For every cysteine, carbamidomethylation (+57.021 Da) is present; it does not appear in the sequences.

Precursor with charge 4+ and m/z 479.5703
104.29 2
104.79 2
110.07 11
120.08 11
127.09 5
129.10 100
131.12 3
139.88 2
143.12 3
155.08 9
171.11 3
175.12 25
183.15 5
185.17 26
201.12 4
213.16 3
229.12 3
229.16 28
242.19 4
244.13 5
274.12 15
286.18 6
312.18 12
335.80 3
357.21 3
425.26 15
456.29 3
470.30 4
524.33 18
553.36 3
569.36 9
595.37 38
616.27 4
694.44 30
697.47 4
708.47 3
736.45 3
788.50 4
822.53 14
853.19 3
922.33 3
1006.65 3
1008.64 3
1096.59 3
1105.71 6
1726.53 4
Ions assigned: y1 +R at 175.12; y2 +H at 312.18; y3 +L at 425.26; y4 +V at 524.33; y5 +A at 595.37; y6 +V at 694.44; y7 +K at 822.53; y9 +AI at 1006.65; y10 +V at 1105.71; y10++ at 553.36; b2 +VI at 213.16; b4 +KD at 456.29; b5 +L at 569.36; a2 at 185.17; int(VA-CO) at 143.12; int(VA) at 171.11; int(DL-CO) at 201.12; int(DL) at 229.12; int(IK) at 242.19; int(KD) at 244.13; int(IKD) at 357.21; int(IKDL) at 470.30; immonium H at 110.07
First choice: VIKDLIKVAIKVAVLHR (confidence 0.99)
Molecular formula: C90H163N25O20
Calculated mass: 1914.2506 Da
Precursor mass error: +0.8 ppm
Matched intensity: 52%
Taxon: Homo sapiens
Neutral mass: 1914.252 Da
Order taken from the database: V1-I2, K3-D4, I6-K7, A9-I10

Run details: The sample was taken from Homo sapiens. The sample: material: peripheral blood mononuclear cells; treatment: untreated control; extract: cytoplasmic proteins; method: LC-MS/MS, Q Exactive. The digesting enzyme was trypsin. MS/MS fragmentation: HCD.